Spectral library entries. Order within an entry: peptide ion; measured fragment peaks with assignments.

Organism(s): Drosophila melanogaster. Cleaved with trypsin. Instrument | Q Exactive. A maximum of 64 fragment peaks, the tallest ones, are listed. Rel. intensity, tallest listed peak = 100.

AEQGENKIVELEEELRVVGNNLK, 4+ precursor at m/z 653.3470
187.107 9
201.086 73 b2
201.123 13 internal VE-28
210.025 21
215.138 16
226.118 22
229.117 16 internal VE
240.097 10
243.144 13 internal NK
249.158 10
260.196 17 y2
329.145 15 b3
374.238 14 y3
421.721 19
475.225 9
506.814 19 y9^2
523.216 14
540.243 9
542.292 14
545.305 23 y5
557.269 12
571.339 11 y10^2
574.284 13
598.821 11
599.076 16
627.345 11 y6-17
635.318 9
635.856 41 y11^2
636.366 25
644.373 13 y6
691.371 11 y12-18^2
692.363 11
699.726 10
700.380 63 y12^2
752.389 10
756.921 66 y13^2
757.440 46
761.416 39 y20^3
798.102 23
798.429 77
804.100 16 y21^3
804.436 38 y21^3 isotope
810.479 11
811.479 11
812.440 21 y14-18^2
812.937 26 y14-17^2
821.442 99 y14^2
841.451 10
852.424 9 b8-18
858.459 17
870.430 46 b8
870.976 100 y15^2
881.441 9
920.473 10
927.520 43 y16^2
969.497 11 b9
991.532 9
1067.547 10
1097.580 9
1098.555 19
1140.580 10
1146.567 12
1147.565 13
1253.654 13
Match probability: 99%